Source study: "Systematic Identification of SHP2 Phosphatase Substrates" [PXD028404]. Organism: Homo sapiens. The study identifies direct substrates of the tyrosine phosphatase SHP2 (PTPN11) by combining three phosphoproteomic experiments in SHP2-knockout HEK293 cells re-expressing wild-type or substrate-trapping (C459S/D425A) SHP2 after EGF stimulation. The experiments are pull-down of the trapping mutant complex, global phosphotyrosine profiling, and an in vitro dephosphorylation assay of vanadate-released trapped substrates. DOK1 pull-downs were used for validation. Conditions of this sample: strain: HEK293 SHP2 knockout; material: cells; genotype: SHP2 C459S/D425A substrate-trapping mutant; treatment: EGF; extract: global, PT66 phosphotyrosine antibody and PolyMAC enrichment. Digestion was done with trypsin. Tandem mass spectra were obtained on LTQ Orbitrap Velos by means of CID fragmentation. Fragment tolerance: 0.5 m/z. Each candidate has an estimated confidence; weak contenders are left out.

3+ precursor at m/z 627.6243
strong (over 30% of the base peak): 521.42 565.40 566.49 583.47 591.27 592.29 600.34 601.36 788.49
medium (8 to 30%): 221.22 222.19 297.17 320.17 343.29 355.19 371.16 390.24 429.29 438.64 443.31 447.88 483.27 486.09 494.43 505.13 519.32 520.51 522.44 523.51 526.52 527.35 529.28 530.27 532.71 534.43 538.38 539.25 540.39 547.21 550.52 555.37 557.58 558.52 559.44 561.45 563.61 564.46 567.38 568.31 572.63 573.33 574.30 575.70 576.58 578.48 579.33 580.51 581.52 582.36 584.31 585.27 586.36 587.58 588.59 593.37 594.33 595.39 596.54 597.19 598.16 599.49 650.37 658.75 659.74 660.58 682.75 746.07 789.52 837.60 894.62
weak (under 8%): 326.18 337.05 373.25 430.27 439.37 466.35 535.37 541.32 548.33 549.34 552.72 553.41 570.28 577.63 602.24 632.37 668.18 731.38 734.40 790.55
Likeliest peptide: HNDVVPTMAQGVLEY[+79.9663]K 50%; else HNDVVPTMAQGVIEY[+79.9663]K 50%
These differ only by I and L, which have the same mass.
Observed mass: 1879.851 Da
What each peak is for the leading candidate: {"390.24": "y2", "447.88": "b8++", "466.35": "b4", "483.27": "b9++", "494.43": "y8++", "519.32": "y3", "547.21": "b10++ or b5-H2O", "565.40": "b5", "566.49": "b5 13C", "632.37": "y4", "658.75": "y11++", "731.38": "y5", "788.49": "y6", "789.52": "y6 13C"}